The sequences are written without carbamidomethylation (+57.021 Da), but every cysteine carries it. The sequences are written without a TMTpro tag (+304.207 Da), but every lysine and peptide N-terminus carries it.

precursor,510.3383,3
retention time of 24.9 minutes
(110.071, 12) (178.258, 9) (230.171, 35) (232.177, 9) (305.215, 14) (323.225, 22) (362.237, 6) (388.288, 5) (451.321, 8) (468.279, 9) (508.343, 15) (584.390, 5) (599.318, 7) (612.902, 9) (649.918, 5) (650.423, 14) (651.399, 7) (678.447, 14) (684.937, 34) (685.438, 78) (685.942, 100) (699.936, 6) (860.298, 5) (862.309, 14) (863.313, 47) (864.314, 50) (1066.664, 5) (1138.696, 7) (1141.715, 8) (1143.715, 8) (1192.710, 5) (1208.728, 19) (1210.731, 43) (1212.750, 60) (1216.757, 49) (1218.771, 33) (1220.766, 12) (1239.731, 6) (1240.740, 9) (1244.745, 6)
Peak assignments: 451.321: y1, 508.343: y2, 678.447: y4, 584.390: y6++, 362.237: b1, 305.215: cleaved tag
Call: GGKGLGK [90%]
Modifications: only the fixed ones
Elemental formula: C50[13C]21H124N12[15N]6O17
Matched intensity: 8%
Cleavages seen: 4 of 6
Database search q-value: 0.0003
Source protein: Histone H4 (H4c1, P62806)
Position in protein: 7-13
Observed mass: 1527.993 Da

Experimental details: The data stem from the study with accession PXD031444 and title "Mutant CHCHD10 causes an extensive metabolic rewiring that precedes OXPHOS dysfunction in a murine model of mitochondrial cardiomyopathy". Sample: Mus musculus. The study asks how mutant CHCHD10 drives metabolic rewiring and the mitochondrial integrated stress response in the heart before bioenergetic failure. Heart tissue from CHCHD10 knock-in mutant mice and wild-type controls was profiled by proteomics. The sample: material: heart. The proteins were cleaved with trypsin. The spectra come from Orbitrap Fusion Lumos, and fragmentation was by HCD.